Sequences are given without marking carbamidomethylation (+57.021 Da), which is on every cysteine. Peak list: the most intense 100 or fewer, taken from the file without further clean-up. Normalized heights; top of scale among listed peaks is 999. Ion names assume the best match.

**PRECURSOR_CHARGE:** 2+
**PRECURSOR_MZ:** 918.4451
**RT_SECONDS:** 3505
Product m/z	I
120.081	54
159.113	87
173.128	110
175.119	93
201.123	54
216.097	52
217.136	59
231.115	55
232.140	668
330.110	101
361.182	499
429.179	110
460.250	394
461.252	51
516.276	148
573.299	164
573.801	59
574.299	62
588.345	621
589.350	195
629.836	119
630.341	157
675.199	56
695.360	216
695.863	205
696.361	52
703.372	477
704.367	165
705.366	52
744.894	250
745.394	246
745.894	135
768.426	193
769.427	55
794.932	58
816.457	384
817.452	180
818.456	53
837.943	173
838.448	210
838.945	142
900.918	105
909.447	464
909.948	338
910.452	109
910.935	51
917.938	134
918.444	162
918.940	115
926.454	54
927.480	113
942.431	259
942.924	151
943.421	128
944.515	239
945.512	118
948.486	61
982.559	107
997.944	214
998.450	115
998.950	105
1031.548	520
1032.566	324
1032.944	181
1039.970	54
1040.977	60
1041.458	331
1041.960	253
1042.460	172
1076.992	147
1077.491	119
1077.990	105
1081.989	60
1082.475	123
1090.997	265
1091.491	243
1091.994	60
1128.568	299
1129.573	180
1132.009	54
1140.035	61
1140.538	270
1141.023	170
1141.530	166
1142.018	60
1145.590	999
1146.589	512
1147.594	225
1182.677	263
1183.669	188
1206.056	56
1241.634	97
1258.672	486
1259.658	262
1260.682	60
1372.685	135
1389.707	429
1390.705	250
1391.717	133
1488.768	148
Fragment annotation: {"175.119": "y1", "232.140": "y2", "361.182": "y3", "460.250": "y4", "588.345": "y5", "703.372": "y6", "816.457": "y7", "944.515": "y8", "1031.548": "y9", "516.276": "y9 2+", "1145.590": "y10", "573.299": "y10 2+", "1258.672": "y11", "629.836": "y11 2+", "1389.707": "y12", "695.360": "y12 2+", "1488.768": "y13", "744.894": "y13 2+", "837.943": "y15 2+", "927.480": "y8-NH3", "1128.568": "y10-NH3", "1372.685": "y12-NH3", "909.447": "p-NH3 2+", "216.097": "internal SQ", "231.115": "internal VM", "461.252": "y4 iso1", "573.801": "y10 2+ iso1", "574.299": "y10 2+ iso2", "589.350": "y5 iso1", "630.341": "y11 2+ iso1", "695.863": "y12 2+ iso1", "696.361": "y12 2+ iso2", "745.394": "y13 2+ iso1", "745.894": "y13 2+ iso2", "838.448": "y15 2+ iso1", "838.945": "y15 2+ iso2", "909.948": "p-NH3 2+ iso1", "910.452": "p-NH3 2+ iso2", "945.512": "y8 iso1", "1129.573": "y10-NH3 iso1", "1146.589": "y10 iso1", "1147.594": "y10 iso2", "1390.705": "y12 iso1", "1391.717": "y12 iso2"}
Peptide call: CSVVMINSQLDKVEGR as its M+1 isotope
ID confidence: 90%
Modifications: only the fixed ones
Calculated monoisotopic mass: 1833.9077 Da
Share of listed intensity explained: 61%
Cleavages seen: 14 of 15
Source protein: Acyl-coenzyme A thioesterase THEM4 (THEM4, Q5T1C6)
Location: 191-206
Species: Homo sapiens
Measured neutral mass: 1834.876 Da (M+1 peak)
Order not fixed by the main ion series: S2-V3

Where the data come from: The sample under study is from Homo sapiens. Precursors were fragmented using HCD.